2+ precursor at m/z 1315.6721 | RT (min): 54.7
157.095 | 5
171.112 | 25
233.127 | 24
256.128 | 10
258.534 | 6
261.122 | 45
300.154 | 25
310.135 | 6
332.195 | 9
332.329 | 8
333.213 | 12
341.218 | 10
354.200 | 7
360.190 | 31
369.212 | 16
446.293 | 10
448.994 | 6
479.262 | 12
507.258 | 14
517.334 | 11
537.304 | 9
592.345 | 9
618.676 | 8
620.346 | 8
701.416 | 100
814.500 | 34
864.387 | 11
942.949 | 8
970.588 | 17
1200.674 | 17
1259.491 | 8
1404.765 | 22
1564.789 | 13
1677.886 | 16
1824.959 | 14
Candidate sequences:
1. GLEFPYVFLC(+57.02)GFTEGVLPSALSVK (confidence 99%)
Chemical formula: C125H188N26O34S
Theoretical neutral mass: 2629.3502 Da
Mass error: -7.8 ppm
Share of listed intensity explained: 79%
Species: Flavobacterium johnsoniae
Order not shown by the fragments: G1-L2, F4-V7, G11-F12, T13-E14, G15-V16, P18-S19, S22-K24
Fragment annotation:
- y3, 333.213
- y4, 446.293
- y5, 517.334
- y7, 701.416
- y8, 814.500
- y10, 970.588
- y12, 1200.674
- y14, 1404.765
- y15, 1564.789
- y16, 1677.886
- y17, 1824.959
- b2, 171.112
- b3, 300.154
- int. GV, 157.095
- int. PY-CO, 233.127
- int. PSA, 256.128
- int. PY, 261.122
- int. PYV, 360.190
- int. LPSA, 369.212
- int. FPYV, 507.258

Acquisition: The sample under study is from Flavobacterium johnsoniae UW101. The sample: strain: UW101; material: soluble fraction; extract: SDS-PAGE gel bands, trypsin digest. Proteolytic enzyme: trypsin. The mass spectrometer was Orbitrap Fusion Lumos.